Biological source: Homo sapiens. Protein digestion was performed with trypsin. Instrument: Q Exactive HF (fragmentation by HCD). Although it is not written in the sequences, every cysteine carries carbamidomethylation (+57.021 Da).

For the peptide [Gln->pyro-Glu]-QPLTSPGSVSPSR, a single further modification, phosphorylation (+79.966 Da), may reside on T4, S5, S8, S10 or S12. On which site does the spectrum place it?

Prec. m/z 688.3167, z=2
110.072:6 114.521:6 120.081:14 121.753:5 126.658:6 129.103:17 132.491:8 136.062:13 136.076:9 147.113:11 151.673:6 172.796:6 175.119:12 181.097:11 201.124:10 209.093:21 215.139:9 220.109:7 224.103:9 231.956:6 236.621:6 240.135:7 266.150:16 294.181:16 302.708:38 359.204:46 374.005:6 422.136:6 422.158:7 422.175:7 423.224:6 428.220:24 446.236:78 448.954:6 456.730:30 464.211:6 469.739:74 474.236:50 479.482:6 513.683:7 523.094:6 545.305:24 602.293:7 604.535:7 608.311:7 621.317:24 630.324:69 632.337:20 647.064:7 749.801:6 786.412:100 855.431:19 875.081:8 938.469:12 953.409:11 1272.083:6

S5 is the site: [Gln->pyro-Glu]-QPLTS[Phospho]PGSVSPSR. Checked against b4 at 423.224 and y9 at 953.409: S5 fits, no fit for T4. Evidence: y6 at 632.337 and y8 at 786.412. Fits S5. Does not fit S8. S5, not S10, is consistent with y4 at 446.236, y5 at 545.305 and y8 at 786.412.

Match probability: 0.99
Fragment ions:
175.119,y1
181.097,a2
209.093,b2
215.139,int(LT)
294.181,a3
359.204,y3
423.224,b4
446.236,y4
545.305,y5
632.337,y6
786.412,y8
855.431,y9-H3PO4
953.409,y9